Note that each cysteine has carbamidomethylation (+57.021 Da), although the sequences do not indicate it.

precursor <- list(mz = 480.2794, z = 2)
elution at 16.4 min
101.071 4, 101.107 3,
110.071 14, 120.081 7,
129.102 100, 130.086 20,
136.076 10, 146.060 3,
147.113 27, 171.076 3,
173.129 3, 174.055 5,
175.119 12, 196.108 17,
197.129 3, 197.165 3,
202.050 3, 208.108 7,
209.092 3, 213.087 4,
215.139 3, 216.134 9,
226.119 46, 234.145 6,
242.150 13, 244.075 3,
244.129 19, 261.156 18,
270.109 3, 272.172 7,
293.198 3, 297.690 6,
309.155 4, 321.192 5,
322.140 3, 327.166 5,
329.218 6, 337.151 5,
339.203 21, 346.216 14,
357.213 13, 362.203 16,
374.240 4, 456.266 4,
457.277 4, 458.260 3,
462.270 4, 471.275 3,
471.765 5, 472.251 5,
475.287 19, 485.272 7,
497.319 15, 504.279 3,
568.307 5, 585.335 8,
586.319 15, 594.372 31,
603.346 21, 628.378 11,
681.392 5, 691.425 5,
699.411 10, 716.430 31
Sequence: (fo)-SKLQLTNK
Certainty: 90%
Modifications: formylation on the N-terminus
Molecular formula: C41H74N12O14
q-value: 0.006
Source protein: Mannose-binding protein A (Mbl1, P39039)
Precursor neutral mass: 958.544 Da
Assigned peaks:
* 101.071 = imm(Q)
* 101.107 = imm(K)
* 129.102 = y1-H2O
* 130.086 = y1-NH3
* 147.113 = y1
* 197.129 = internal LT-H2O
* 215.139 = internal LT
* 216.134 = a2
* 226.119 = b2-H2O
* 242.150 = internal LQ
* 244.129 = b2
* 261.156 = y2
* 329.218 = a3
* 339.203 = b3-H2O
* 357.213 = b3
* 362.203 = y3
* 457.277 = y4-H2O
* 458.260 = y4-NH3
* 471.275 = p-H2O^2
* 471.765 = p-NH3^2
* 475.287 = y4
* 485.272 = b4
* 585.335 = y5-H2O
* 586.319 = y5-NH3
* 603.346 = y5
* 681.392 = b6-H2O
* 716.430 = y6

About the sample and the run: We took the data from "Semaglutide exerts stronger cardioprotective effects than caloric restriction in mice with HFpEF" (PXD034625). Derived from Mus musculus. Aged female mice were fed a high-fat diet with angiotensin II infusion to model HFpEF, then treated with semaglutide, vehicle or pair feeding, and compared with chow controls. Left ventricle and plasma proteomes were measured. Proteins from plasma digested with trypsin, peptides fractionated offline (Dionex Ultimate 3000), separated by Easy-nLC 1200 and measured on Orbitrap Exploris 480 or Q Exactive HF; DDA library runs, DIA for samples. Digestion protease: trypsin. Fragmentation type: HCD.